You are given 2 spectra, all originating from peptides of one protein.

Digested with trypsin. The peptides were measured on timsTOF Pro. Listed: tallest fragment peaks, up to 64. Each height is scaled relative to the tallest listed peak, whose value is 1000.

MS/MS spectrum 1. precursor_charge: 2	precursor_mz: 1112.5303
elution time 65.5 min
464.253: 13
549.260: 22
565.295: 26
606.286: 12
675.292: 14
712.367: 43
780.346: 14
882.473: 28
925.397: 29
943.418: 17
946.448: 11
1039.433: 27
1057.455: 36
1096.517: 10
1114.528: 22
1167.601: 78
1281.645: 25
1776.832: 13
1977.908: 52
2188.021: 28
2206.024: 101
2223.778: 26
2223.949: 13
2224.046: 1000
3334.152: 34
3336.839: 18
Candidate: VFSNTGSSYNPSTGIFTAM(+15.99)VK, secure, 99%
Peaks accounted for:
464.253,y4
549.260,b5
565.295,y5
606.286,b6
712.367,y6
780.346,b8
882.473,y8
925.397,b9-H2O
943.418,b9
1039.433,b10-H2O
1057.455,b10
1167.601,y11
1281.645,y12
1776.832,y17
1977.908,y19
2224.046,prec

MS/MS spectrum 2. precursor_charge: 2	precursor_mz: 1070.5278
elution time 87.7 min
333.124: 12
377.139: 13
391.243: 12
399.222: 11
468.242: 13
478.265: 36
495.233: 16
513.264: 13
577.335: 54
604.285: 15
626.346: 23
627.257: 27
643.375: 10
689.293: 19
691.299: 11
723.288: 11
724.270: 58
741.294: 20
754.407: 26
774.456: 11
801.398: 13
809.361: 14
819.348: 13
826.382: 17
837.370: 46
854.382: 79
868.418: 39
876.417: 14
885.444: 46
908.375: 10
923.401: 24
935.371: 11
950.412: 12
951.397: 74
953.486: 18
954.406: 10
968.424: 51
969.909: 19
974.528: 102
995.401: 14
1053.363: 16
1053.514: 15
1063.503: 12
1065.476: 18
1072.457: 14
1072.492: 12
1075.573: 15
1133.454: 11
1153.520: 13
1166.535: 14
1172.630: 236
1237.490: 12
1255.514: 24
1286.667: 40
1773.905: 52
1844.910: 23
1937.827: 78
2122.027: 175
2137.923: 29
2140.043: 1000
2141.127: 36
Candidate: FSMFNNLNPTPNSVVSLMK, secure, 99%
Peaks accounted for:
478.265,y4
577.335,y5
627.257,b5
723.288,b6-H2O
724.270,b6-NH3
741.294,b6
826.382,a7
854.382,b7
950.412,b8-H2O
951.397,b8-NH3
953.486,y17²⁺
968.424,b8
974.528,y9
1065.476,b9
1075.573,y10
1166.535,b10
1172.630,y11
1286.667,y12
1844.910,b17-H2O
2140.043,prec

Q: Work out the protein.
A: Complement C1q-like protein 2 (LOC116059341, A0A8C9Y9I0, Sander lucioperca).

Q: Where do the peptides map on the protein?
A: VFSNTGSSYNPSTGIFTAMVK (97-117), FSMFNNLNPTPNSVVSLMK (124-142).

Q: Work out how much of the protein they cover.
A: Out of 204 residues, 40; that is 20%.